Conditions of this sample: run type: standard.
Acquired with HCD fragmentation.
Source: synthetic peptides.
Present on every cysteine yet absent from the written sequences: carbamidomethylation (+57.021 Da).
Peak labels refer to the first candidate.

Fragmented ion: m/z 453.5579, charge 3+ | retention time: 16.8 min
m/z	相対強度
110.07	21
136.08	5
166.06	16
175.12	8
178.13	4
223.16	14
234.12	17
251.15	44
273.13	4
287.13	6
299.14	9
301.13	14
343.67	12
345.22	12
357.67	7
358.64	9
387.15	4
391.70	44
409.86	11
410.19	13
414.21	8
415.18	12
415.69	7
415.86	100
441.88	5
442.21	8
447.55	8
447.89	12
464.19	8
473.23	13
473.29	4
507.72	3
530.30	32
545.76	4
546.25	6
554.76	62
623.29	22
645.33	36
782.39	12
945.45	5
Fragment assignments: 415.86: y10^3, 554.76: y9^2, 391.70: y7^2, 251.15: b2, 645.33: y6, 530.30: y5, 623.29: y10^2, 110.07: immonium H, 301.13: int(HY), 223.16: a2, 473.23: y8^2, 345.22: y3, 447.89: precursor-NH3^3, 782.39: y7, 415.18: b6^2, 175.12: y1, 464.19: int(HYY), 414.21: b3, 447.55: precursor-H2O^3, 357.67: b5^2, 546.25: y9-NH3^2, 136.08: immonium Y, 945.45: y8, 545.76: y9-H2O^2, 473.29: y4, 273.13: int(HY-CO), 507.72: b8^2
Proposed sequence: LHYYHDGQAVR - firm
Mods: none
Formula: C61H87N19O17
Theoretical neutral mass: 1357.6527 Da
Mass error: -0.6 ppm
Intensity explained: 81%
Precursor neutral mass: 1357.652 Da